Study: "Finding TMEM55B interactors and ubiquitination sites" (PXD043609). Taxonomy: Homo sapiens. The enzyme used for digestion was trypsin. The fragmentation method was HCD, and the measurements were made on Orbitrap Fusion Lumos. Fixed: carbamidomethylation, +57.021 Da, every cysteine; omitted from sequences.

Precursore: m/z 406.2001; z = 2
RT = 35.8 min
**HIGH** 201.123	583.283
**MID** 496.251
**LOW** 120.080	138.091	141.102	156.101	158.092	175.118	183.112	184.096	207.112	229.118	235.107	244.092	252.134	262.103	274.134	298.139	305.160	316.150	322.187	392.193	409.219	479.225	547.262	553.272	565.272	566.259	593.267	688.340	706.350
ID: DLSSSFR (confidence 0.99)
Modified residues: none; Calculated mass: 810.3872 Da; Matched intensity: 90%; Backbone bonds with an ion: 5 of 6; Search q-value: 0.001; Observed mass: 810.386 Da; Order not shown by the fragments: D1-L2
Assignments:
175.118	y1
322.187	y2
409.219	y3
496.251	y4
583.283	y5
229.118	b2
316.150	b3
158.092	y1-NH3
305.160	y2-NH3
392.193	y3-NH3
479.225	y4-NH3
565.272	y5-H2O
566.259	y5-NH3
298.139	b3-H2O
201.123	a2
207.112	SF-CO internal
235.107	SF internal
244.092	SSS-H2O internal
262.103	SSS internal
120.080	immonium F